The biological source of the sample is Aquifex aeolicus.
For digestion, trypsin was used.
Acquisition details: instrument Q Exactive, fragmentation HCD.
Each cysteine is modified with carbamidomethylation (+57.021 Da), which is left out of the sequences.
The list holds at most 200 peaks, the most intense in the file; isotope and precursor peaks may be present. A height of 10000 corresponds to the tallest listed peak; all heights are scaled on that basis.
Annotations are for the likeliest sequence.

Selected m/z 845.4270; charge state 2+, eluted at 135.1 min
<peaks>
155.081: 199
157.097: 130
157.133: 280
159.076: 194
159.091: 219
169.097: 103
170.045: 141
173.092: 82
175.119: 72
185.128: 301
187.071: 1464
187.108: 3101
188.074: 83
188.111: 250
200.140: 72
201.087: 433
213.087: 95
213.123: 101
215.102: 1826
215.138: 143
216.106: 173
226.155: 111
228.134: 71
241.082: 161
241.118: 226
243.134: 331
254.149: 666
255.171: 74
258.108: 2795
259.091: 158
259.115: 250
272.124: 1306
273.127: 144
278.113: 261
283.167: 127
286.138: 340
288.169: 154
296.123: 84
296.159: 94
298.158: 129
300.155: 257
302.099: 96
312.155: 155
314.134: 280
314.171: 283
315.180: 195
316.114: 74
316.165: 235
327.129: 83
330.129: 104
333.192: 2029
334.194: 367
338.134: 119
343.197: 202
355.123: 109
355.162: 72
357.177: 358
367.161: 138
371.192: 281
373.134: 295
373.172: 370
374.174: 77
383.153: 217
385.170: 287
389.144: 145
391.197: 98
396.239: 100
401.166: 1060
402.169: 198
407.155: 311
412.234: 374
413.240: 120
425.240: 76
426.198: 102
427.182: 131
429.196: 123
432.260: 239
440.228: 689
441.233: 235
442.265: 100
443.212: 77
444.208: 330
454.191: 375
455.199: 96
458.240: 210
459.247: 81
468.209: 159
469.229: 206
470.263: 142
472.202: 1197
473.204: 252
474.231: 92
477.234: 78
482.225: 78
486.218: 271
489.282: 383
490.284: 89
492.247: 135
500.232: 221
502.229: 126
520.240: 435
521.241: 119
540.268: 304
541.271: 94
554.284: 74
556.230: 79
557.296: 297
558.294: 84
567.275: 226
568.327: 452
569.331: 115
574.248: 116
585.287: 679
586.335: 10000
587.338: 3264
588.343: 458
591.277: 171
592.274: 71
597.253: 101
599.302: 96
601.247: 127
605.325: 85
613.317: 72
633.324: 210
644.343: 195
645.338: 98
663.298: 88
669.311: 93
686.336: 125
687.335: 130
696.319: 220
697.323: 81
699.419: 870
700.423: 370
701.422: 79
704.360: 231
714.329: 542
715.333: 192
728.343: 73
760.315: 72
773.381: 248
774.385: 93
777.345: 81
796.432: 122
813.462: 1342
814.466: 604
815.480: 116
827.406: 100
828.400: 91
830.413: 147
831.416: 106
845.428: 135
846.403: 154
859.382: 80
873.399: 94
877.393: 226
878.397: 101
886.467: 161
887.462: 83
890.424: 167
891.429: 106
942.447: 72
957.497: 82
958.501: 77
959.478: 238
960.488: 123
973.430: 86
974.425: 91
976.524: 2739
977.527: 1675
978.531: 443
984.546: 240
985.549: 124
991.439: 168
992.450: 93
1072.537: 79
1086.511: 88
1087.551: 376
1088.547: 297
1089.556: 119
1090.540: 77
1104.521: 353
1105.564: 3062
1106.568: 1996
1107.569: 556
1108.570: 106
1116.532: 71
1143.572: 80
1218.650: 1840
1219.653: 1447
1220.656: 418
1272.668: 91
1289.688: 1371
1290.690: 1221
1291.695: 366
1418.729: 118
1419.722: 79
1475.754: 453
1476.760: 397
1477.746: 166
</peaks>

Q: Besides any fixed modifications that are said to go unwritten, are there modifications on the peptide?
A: Modifications to report: none.

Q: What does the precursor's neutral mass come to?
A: 1688.839 Da = 2 × (m/z − 1.00728).

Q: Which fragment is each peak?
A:
155.081: PG internal
157.097: VG internal
157.133: AL-28 internal
159.076: GE-28 internal
159.091: W immonium
173.092: EA-28 internal
185.128: AL internal
187.071: GE internal
187.108: a2
188.074: GE internal 13C
188.111: a2 13C
200.140: NI-28 internal
201.087: EA internal
215.102: b2
215.138: LE-28 internal
216.106: b2 13C
228.134: NI internal
243.134: LE internal
254.149: PGV internal
258.108: GEA internal
272.124: b3
273.127: b3 13C
278.113: YN internal
286.138: VGE internal
296.159: EAL-18 internal
314.171: EAL internal
315.180: y2-18
316.165: y2-17
333.192: y2
334.194: y2 13C
357.177: VGEA internal
371.192: GEAL internal
373.172: a4
374.174: a4 13C
383.153: b4-18
389.144: EYN-18 internal
391.197: YNI internal
401.166: b4
402.169: b4 13C
407.155: EYN internal
432.260: y3
440.228: PGVW internal
441.233: PGVW internal 13C
443.212: EALE internal
444.208: a5
454.191: b5-18
472.202: b5
473.204: b5 13C
477.234: ALEY internal
489.282: y4
490.284: y4 13C
520.240: LEYN internal
521.241: LEYN internal 13C
557.296: a6
558.294: a6 13C
567.275: b6-18
585.287: b6
586.335: y5
587.338: y5 13C
588.343: y5 13C2
686.336: a7
696.319: b7-18
697.323: b7-18 13C
699.419: y6
700.423: y6 13C
701.422: y6 13C2
714.329: b7
715.333: b7 13C
796.432: y7-17
813.462: y7
814.466: y7 13C
845.428: prec^2
859.382: b8-18
877.393: b8
878.397: b8 13C
973.430: b9-18
974.425: b9-18 13C
976.524: y8
977.527: y8 13C
978.531: y8 13C2
991.439: b9
992.450: b9 13C
1086.511: b10-18
1087.551: y9-18
1088.547: y9-18 13C
1089.556: y9-18 13C2
1104.521: b10
1105.564: y9
1106.568: y9 13C
1107.569: y9 13C2
1108.570: y9 13C3
1218.650: y10
1219.653: y10 13C
1220.656: y10 13C2
1272.668: y11-17
1289.688: y11
1290.690: y11 13C
1291.695: y11 13C2
1418.729: y12
1419.722: y12 13C
1475.754: y13
1476.760: y13 13C

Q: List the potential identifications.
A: DVGEALEYNIPGVWK (almost certain, 99%)

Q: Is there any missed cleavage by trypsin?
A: No.